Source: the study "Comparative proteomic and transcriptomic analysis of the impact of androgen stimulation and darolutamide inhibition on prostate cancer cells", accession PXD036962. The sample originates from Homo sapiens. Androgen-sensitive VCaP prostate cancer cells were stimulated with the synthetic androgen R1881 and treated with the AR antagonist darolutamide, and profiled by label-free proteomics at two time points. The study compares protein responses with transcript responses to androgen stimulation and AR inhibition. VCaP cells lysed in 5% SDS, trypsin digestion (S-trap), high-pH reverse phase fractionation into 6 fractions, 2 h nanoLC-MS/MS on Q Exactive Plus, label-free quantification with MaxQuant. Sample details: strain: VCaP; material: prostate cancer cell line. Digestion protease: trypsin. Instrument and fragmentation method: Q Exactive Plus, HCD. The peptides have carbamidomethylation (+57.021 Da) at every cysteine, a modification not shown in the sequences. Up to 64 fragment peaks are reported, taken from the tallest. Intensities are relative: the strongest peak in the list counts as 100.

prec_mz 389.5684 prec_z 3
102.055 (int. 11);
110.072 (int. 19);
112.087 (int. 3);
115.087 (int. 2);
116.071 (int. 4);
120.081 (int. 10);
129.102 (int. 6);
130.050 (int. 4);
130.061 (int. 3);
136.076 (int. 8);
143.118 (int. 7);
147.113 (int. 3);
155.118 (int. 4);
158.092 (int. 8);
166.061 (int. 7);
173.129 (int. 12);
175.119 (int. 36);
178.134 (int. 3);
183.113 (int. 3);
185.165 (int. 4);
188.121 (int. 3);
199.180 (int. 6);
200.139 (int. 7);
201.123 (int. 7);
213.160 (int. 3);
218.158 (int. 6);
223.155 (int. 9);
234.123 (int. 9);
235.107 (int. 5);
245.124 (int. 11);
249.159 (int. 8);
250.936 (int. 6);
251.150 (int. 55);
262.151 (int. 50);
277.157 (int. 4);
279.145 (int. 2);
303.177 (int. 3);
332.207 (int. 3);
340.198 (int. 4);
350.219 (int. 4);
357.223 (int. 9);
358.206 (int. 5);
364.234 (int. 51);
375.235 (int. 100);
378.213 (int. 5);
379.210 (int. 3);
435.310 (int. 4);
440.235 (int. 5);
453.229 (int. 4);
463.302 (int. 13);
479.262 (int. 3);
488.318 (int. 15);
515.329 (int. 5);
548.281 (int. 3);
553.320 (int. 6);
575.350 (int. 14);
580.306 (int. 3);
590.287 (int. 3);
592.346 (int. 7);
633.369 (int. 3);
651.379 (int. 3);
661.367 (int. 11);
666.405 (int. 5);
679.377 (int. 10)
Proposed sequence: LHLVESLLSR
Probability correct: 99%
Modified residues: none
Intensity explained: 74%
Bond coverage: 8 of 9
Protein: Proteasome adapter and scaffold protein ECM29 (ECPAS, Q5VYK3)
Taxon: Homo sapiens
Observed mass: 1165.683 Da
Stretches of unproven order: L1-H2
Ions assigned:
175.119: y1+
262.151: y2+
375.235: y3+
188.121: y3++
488.318: y4+
575.350: y5+
251.150: b2+
364.234: b3+
463.302: b4+
592.346: b5+
679.377: b6+
158.092: y1-NH3+
245.124: y2-NH3+
357.223: y3-H2O+
358.206: y3-NH3+
661.367: b6-H2O+
223.155: a2+
435.310: a4+
651.379: a6+
173.129: internal SL-CO
183.113: internal SL-H2O
185.165: internal LV-CO
201.123: internal SL
213.160: internal LV
350.219: internal HLV
479.262: internal HLVE
102.055: immonium E
110.072: immonium H
112.087: immonium R-NH3